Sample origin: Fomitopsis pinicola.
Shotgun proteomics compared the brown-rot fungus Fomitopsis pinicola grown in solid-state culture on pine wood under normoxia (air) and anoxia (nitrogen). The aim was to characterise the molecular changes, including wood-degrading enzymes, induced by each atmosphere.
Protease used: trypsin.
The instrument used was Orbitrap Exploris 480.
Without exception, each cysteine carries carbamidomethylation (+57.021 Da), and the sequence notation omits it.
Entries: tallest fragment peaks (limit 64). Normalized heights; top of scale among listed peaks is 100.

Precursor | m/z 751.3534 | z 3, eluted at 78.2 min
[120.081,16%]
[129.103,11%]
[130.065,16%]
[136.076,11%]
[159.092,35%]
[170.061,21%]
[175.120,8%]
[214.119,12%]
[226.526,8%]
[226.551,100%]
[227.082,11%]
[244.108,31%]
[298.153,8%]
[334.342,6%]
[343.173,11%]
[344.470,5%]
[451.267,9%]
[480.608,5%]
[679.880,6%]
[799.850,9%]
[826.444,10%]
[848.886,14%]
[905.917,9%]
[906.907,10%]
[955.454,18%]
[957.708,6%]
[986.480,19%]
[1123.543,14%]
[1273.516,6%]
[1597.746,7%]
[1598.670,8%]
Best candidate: WGVVNVEDETHCEFVYLR
Conf.: 99%
Molecular formula: C101H146N26O31S
Monoisotopic mass: 2251.0368 Da
Mass error: +0.7 ppm
Explained intensity: 47%
Bond coverage: 9 of 17
Observed mass: 2251.038 Da
Order not fixed by the main ion series: W1-G2, V6-T10, E13-V15, Y16-L17
Matched peaks:
ion	m/z
F immonium	120.081
Y immonium	136.076
W immonium	159.092
y(1)	175.120
int(VN)	214.119
b(2)	244.108
b(3)	343.173
y(3)	451.267
y(6)	826.444
y(13)^2+	848.886
y(14)^2+	905.917
y(15)^2+	955.454
y(7)	986.480
y(8)	1123.543